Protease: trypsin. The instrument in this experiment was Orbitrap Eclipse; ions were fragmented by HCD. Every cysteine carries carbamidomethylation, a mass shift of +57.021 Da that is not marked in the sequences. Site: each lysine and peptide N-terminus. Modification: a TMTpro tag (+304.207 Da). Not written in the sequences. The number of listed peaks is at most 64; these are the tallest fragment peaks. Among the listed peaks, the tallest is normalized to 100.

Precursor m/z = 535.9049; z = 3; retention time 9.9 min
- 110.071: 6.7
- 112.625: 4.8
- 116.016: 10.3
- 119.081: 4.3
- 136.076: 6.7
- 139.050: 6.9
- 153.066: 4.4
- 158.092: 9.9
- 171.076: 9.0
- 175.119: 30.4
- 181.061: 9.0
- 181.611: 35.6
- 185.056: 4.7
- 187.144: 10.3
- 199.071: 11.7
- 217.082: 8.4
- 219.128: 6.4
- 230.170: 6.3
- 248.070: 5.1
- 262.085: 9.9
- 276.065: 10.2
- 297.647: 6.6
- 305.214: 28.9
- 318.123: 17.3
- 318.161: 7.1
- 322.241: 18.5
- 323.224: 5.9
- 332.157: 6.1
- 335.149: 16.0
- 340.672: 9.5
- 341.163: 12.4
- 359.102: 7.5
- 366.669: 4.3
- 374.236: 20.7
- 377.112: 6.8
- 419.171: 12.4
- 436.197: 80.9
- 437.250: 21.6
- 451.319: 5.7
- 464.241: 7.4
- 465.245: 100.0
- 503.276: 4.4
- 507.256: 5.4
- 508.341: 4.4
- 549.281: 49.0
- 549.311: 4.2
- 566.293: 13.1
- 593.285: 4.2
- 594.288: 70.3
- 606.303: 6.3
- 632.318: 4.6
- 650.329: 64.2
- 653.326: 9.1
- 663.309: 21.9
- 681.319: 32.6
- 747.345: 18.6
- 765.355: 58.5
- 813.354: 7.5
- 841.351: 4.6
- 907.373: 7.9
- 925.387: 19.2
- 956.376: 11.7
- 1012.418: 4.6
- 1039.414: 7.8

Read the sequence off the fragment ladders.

The precursor ion at m/z 535.9049 carries charge 3+, so its neutral mass is 1604.693 Da.

The y-ion series, read from the C-terminus, with a start of 19.018 (water plus a proton):
y1 175.119: +156.101 = R
y2 335.149: +160.030 = C(+57.02)
y3 436.197: +101.048 = T
y4 549.281: +113.084 = L/I
y5 650.329: +101.048 = T
y6 765.355: +115.026 = D
y7 925.387: +160.032 = C(+57.02)
y8 1012.418: +87.031 = S
Going from the last y ion to the whole peptide (MH+): 593.28 = tentatively C(+57.02) + E, after taking off the terminal +304.21, order unknown

b series | from N-terminus | start H+ (1.007):
b1 465.245: +464.238 = C(+57.02) with the terminal +304.21
b2 594.288: +129.043 = E
b3 681.319: +87.031 = S
b4 841.351: +160.032 = C(+57.02)
b5 956.376: +115.025 = D

Answer: the peptide is CESCDTLTCR, with calculated mass 1604.692 Da. Telling L from I takes more than these masses.

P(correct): 0.99
Annotated peaks:
m/z 465.25: b1
m/z 436.20: y3
m/z 594.29: b2
m/z 650.33: y5
m/z 765.36: y6
m/z 549.28: y4
m/z 681.32: b3
m/z 175.12: y1
m/z 305.21: whole tag
m/z 663.31: b3-H2O
m/z 437.25: a1
m/z 925.39: y7
m/z 747.35: y6-H2O
m/z 318.12: y2-NH3
m/z 335.15: y2
m/z 566.29: a2
m/z 419.17: y3-NH3
m/z 199.07: int(ES-H2O)
m/z 956.38: b5
m/z 276.07: int(CD)
m/z 262.09: int(TC)
m/z 158.09: y1-NH3
m/z 653.33: a3
m/z 217.08: int(ES)
m/z 907.37: y7-H2O
m/z 1039.41: b6-H2O
m/z 813.35: a4
m/z 359.10: int(ESC-H2O)
m/z 377.11: int(ESC)
m/z 248.07: int(SC)
m/z 1012.42: y8
m/z 841.35: b4
m/z 632.32: y5-H2O